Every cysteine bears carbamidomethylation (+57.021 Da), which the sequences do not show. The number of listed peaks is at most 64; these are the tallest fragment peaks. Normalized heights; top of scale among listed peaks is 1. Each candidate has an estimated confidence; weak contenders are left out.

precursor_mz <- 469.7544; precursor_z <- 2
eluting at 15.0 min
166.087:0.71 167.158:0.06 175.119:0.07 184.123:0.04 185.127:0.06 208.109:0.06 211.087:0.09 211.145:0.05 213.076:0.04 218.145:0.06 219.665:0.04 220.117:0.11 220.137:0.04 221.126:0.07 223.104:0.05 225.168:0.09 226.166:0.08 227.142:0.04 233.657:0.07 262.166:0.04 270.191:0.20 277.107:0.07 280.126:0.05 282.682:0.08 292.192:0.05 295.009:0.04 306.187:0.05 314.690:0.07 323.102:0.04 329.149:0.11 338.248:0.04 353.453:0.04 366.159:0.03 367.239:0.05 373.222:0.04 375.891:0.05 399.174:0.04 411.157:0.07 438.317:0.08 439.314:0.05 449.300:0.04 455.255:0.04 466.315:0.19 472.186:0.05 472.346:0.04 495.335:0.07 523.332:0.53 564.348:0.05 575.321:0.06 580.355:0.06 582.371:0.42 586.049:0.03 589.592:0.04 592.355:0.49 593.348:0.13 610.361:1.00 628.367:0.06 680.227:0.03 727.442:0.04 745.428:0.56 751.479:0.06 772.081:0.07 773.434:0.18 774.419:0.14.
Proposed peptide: RLPVGSYF, fairly high
PTMs: none
Theoretical neutral mass: 937.5022 Da
Explained intensity: 65%
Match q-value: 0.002
Neutral mass: 937.494 Da
Residues the ladder does not order: R1-L2
Ions assigned: y1 (166.087) | y2 (329.149) | b2 (270.191) | b3 (367.239) | b4 (466.315) | b4++ (233.657) | b5 (523.332) | b5++ (262.166) | b6 (610.361) | b7 (773.434) | b6-H2O (592.355) | b6-NH3 (593.348) | a4 (438.317) | a5 (495.335) | a6 (582.371) | a7 (745.428) | int. LP (211.145)

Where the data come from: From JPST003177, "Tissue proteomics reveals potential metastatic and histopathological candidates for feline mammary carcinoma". Enzyme used for proteolysis: trypsin.